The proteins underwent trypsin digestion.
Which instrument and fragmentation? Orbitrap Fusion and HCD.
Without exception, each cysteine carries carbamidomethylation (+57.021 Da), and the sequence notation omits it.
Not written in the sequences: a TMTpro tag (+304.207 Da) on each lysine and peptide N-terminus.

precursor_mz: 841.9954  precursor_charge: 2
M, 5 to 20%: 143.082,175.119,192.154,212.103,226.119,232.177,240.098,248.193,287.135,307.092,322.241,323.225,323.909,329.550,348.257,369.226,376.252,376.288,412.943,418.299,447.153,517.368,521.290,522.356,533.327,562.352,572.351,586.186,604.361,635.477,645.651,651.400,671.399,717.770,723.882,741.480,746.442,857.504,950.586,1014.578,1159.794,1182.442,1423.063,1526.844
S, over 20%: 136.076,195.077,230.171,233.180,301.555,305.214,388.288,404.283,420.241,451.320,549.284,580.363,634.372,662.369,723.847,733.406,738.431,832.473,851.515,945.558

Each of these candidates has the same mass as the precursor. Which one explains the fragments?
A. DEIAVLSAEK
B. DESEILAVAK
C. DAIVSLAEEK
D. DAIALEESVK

The answer is A, DEIAVLSAEK.

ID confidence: 99%
Matched peaks:
* 305.214 = intact tag
* 420.241 = b1
* 451.320 = y1
* 521.290 = a2
* 549.284 = b2
* 562.352 = y2-H2O
* 580.363 = y2
* 634.372 = a3
* 651.400 = y3
* 662.369 = b3
* 733.406 = b4
* 738.431 = y4
* 832.473 = b5
* 851.515 = y5
* 945.558 = b6
* 950.586 = y6
* 1014.578 = b7-H2O